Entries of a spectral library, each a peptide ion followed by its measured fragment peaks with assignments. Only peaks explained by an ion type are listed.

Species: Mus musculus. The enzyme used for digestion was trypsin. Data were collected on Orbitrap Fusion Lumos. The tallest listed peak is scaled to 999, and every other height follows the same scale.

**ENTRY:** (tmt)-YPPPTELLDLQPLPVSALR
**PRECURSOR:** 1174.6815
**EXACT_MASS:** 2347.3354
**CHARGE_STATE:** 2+
136.076 = 80 "immonium Y"
175.119 = 152 "y1"
230.171 = 999 "cleaved tag"
310.140 = 56 "internal PTE-H2O"
328.151 = 87 "internal PTE"
355.198 = 61 "internal PVSA"
365.239 = 347 "a1"
393.234 = 351 "b1"
425.204 = 110 "internal PPTE"
441.234 = 70 "internal PTEL"
490.286 = 51 "b2"
538.288 = 65 "internal PPTEL"
625.367 = 59 "y6-NH3"
642.394 = 86 "y6"
651.372 = 40 "internal PPTELL"
852.531 = 193 "y8"
980.589 = 72 "y9"
1093.673 = 265 "y10"
1208.700 = 81 "y11"
1209.703 = 86 "y11 isotope"
1321.784 = 44 "y12"
1434.860 = 44 "y13"
1435.871 = 63 "y13 isotope"
//
Posterior probability: 0.99

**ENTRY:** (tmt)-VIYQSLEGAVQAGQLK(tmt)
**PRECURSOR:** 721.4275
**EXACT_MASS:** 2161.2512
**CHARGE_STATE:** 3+
136.076 = 115 "immonium Y"
186.088 = 95 "internal GQ"
228.135 = 157 "internal VQ"
230.171 = 999 "cleaved tag"
257.125 = 104 "internal QAG"
301.245 = 132 "a1"
329.240 = 353 "b1"
376.277 = 959 "y1"
442.324 = 558 "b2"
489.361 = 506 "y2"
605.388 = 484 "b3"
617.420 = 130 "y3"
674.442 = 771 "y4"
733.447 = 607 "b4"
745.479 = 466 "y5"
802.468 = 518 "b5-H2O"
820.479 = 798 "b5"
856.512 = 155 "y6-NH3"
873.538 = 190 "y6"
933.563 = 196 "b6"
1062.605 = 163 "b7"
1119.627 = 257 "b8"
1190.664 = 197 "b9"
//
Posterior probability: 0.99

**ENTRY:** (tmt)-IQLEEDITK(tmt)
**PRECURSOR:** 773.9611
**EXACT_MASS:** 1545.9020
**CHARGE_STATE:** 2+
230.171 = 999 "cleaved tag"
242.150 = 38 "internal QL"
315.260 = 259 "a1"
343.255 = 314 "b1"
376.276 = 278 "y1"
443.318 = 52 "a2"
471.314 = 330 "b2"
477.324 = 194 "y2"
556.403 = 56 "a3"
584.398 = 112 "b3"
590.408 = 200 "y3"
685.446 = 33 "a4"
705.436 = 86 "y4"
713.440 = 123 "b4"
834.478 = 83 "y5"
842.483 = 70 "b5"
957.510 = 353 "b6"
963.520 = 84 "y6"
1070.593 = 68 "b7"
1076.604 = 58 "y7"
1187.641 = 43 "y8-NH3"
1204.662 = 49 "y8"
//
Posterior probability: 0.99

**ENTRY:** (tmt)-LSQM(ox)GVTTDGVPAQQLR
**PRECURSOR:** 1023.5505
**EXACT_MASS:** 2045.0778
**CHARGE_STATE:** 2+
175.119 = 161 "y1"
230.170 = 999 "cleaved tag"
297.156 = 257 "internal PAQ"
315.260 = 290 "a1"
343.255 = 272 "b1"
425.215 = 169 "internal PAQQ"
430.286 = 174 "b2"
530.351 = 153 "a3"
540.335 = 65 "b3-H2O"
558.346 = 149 "b3"
695.384 = 206 "y6-NH3"
698.406 = 130 "b5-CH4SO"
712.411 = 250 "y6"
797.473 = 112 "b6-CH4SO"
868.500 = 971 "y8"
991.546 = 207 "parent-CH4SO 2+"
1084.579 = 69 "y10"
1171.612 = 107 "b10-CH4SO"
1185.622 = 114 "y11"
1270.682 = 100 "b11-CH4SO"
1341.714 = 151 "y13"
1639.833 = 112 "y16-CH4SO"
//
Posterior probability: 0.99

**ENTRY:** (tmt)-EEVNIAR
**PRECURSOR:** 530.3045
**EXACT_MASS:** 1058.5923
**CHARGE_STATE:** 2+
157.109 = 37 "y1-H2O"
158.093 = 203 "y1-NH3"
175.119 = 868 "y1"
200.140 = 56 "internal NI-CO"
214.119 = 45 "internal VN"
228.135 = 36 "internal NI"
229.130 = 148 "y2-NH3"
230.170 = 296 "cleaved tag"
246.156 = 81 "y2"
331.218 = 104 "a1"
342.214 = 31 "y3-NH3"
343.162 = 41 "internal EVN"
359.213 = 157 "b1"
359.240 = 45 "y3"
456.256 = 69 "y4-NH3"
460.261 = 92 "a2"
473.283 = 53 "y4"
488.256 = 424 "b2"
559.329 = 68 "a3"
572.351 = 165 "y5"
587.324 = 342 "b3"
673.372 = 101 "a4"
701.367 = 999 "b4"
786.455 = 107 "a5"
814.451 = 167 "b5"
885.492 = 47 "b6"
//
Posterior probability: 0.99